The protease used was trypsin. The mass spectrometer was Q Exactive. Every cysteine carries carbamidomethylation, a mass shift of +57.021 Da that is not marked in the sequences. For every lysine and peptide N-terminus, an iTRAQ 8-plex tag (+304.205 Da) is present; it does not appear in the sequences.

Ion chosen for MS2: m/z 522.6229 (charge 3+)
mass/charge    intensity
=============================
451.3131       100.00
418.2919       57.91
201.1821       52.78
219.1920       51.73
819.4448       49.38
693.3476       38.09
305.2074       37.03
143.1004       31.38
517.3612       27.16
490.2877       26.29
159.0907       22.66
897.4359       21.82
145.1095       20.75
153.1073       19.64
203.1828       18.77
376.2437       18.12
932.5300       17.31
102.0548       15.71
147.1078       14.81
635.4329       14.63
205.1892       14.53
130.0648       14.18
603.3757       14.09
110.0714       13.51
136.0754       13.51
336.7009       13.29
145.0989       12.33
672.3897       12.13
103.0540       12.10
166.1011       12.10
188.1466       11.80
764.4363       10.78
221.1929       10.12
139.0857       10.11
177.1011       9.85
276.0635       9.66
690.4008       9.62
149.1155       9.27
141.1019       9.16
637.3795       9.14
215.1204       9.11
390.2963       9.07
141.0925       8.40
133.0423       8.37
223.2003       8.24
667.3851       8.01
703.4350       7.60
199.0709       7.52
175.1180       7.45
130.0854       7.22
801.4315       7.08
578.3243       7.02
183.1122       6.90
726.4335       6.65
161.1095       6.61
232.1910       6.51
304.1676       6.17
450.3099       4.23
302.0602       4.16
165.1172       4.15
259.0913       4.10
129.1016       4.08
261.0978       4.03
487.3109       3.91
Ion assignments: y(1)+ 451.31 | b(1)+ 418.29 | b(3)+ 693.35 | tag ion 305.21 | b(5)+ 897.44 | a(1)+ 390.30 | immonium C(cam) 133.04 | b(2)+ 578.32 | y(4)+ 726.43
Top candidate: ICDFGFAK
Reliability: 95%
Runners-up: none
PTMs: only the fixed ones; Calculated monoisotopic mass: 1564.8533 Da; Precursor error: -4.1 ppm; Matched intensity: 27%; Bonds covered: 6 of 7; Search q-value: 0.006; Neutral mass: 1564.847 Da; Order taken from the database: F6-A7